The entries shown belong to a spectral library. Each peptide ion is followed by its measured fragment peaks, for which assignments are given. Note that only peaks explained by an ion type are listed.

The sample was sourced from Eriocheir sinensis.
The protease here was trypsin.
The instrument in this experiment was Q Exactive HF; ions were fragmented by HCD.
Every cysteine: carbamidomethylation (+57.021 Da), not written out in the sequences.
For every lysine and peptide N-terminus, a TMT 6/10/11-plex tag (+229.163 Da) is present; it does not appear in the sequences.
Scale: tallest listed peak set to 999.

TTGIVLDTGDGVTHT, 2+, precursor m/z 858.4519
1. 110.07/999 <Imm-H>
2. 230.17/448 <tag ion>
3. 239.11/610 <y2-H2O>
4. 257.12/578 <y2>
5. 331.22/90 <b1>
6. 340.16/180 <y3-H2O>
7. 358.17/285 <y3>
8. 432.27/71 <b2>
9. 489.29/123 <b3>
10. 496.25/60 <y5-H2O>
11. 514.26/129 <y5>
12. 574.38/80 <a4>
13. 602.37/288 <b4>
14. 701.44/387 <b5>
15. 787.36/103 <y8>
16. 798.93/66 <b14(2+)>
17. 814.52/181 <b6>
18. 849.45/279 <prec-H2O(2+)>
19. 929.55/390 <b7>
20. 1030.60/61 <b8>
21. 1202.65/208 <b10>
22. 1259.67/179 <b11>
23. 1330.74/58 <a12>
24. 1358.74/166 <b12>
25. 1441.77/100 <b13-H2O>
26. 1459.78/125 <b13>
Probability correct: 0.99

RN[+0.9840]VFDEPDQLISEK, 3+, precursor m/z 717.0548
1. 101.07/241 <Imm-Q>
2. 230.17/488 <tag ion>
3. 251.15/380 <b2(2+)>
4. 341.15/142 <int. PDQ>
5. 376.28/452 <y1>
6. 431.73/651 <b5(2+)>
7. 496.26/203 <b6(2+)>
8. 501.30/282 <b2>
9. 505.32/237 <y2>
10. 592.35/999 <y3>
11. 602.29/633 <b8(2+)>
12. 666.32/494 <b9(2+)>
13. 705.43/511 <y4>
14. 722.87/275 <b10(2+)>
15. 818.52/179 <y5>
16. 862.46/187 <b5>
Probability correct: 0.99